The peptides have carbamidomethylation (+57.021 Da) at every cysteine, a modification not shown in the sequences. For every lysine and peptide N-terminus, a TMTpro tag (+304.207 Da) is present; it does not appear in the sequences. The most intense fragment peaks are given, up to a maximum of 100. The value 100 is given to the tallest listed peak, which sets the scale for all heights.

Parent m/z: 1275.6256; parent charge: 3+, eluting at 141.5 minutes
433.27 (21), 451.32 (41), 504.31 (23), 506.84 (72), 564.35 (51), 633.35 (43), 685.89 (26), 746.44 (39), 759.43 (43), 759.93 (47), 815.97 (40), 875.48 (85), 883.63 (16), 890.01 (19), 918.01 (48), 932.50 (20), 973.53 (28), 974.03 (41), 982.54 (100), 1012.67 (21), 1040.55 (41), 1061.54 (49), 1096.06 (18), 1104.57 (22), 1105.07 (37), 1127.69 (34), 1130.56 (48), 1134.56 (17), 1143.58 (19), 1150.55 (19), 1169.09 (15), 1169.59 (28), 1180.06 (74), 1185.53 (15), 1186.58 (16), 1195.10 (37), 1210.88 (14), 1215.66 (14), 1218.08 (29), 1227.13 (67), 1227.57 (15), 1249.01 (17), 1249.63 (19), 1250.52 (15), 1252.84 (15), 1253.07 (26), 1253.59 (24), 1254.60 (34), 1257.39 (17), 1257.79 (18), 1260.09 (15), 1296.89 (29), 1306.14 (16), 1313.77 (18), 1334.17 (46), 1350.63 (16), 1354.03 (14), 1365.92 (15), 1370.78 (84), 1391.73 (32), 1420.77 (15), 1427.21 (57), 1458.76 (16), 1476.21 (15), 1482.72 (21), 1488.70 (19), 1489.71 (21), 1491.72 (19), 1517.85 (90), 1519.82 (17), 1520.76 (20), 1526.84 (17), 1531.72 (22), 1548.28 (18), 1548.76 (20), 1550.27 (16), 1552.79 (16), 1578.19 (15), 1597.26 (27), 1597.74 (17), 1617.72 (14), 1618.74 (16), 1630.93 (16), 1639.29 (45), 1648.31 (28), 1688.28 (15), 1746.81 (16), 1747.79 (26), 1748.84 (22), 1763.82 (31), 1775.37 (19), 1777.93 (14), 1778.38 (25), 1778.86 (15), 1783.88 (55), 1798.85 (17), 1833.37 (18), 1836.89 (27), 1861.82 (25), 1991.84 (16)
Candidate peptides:
* QAELEGES[Phospho]LFEEDEGFIFGADDEKK [near certain]
PTMs: phosphorylation on S8 | Molecular formula: C148[13C]21H258N31[15N]6O60P | Mass error: +0.3 ppm | Bonds covered: 19 of 24 | Protein: DNA replication licensing factor MCM2 (PF3D7_1417800, Q8ILR7) | Neutral mass: 3823.855 Da
Annotation: y12++ (982.54); y8+ (1517.85); b5+ (875.48); y7+ (1370.78); y3++ (506.84); y4++ (564.35); b7+ (1061.54); b8-H3PO4+ (1130.56); y11++ (918.01); y8++ isotope (759.93); y8++ (759.43); b3+ (633.35); y1+ (451.32); y12-NH3++ (974.03); y9++ (815.97); b4+ (746.44); y14++ isotope (1105.07); y4+ (1127.69); b13-H3PO4+ (1763.82); y12-H2O++ (973.53); y15++ isotope (1169.59); y7++ (685.89); b13+ (1861.82); b2+ (504.31); y21-NH3++ (1531.72); y14++ (1104.57); b1+ (433.27); y3+ (1012.67); b10+ isotope (1489.71); b6+ (932.50); b10+ (1488.70); y14-NH3++ (1096.06); y6+ (1313.77); y2+ (883.63); y9+ (1630.93); y15++ (1169.09); y24-NH3++ (1688.28)

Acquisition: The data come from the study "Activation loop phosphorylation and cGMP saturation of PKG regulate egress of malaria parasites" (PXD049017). Sample organism: Plasmodium falciparum 3D7. Saponin-lysed schizonts, urea extraction, LysC/trypsin digestion, TMTpro 18-plex labelling, SMOAC (TiO2 and Fe-NTA) phosphopeptide enrichment, high-pH reversed-phase fractionation; nanoLC on 50 cm EASY-Spray column, Orbitrap DDA with HCD MS2 and SPS MS3. The sample: strain: 3D7; material: schizonts; treatment: compound 2 for 2 h then washout for 15 min; extract: phosphopeptides (SMOAC TiO2 and Fe-NTA), high pH reversed-phase fraction; tmt mix: PKG-GFP control, pkg T695A and pkg T695E lines (rapamycin treated), 3 biological x 2 technical replicates; fraction: 4. Protease: trypsin. Setup: Orbitrap Eclipse, CID.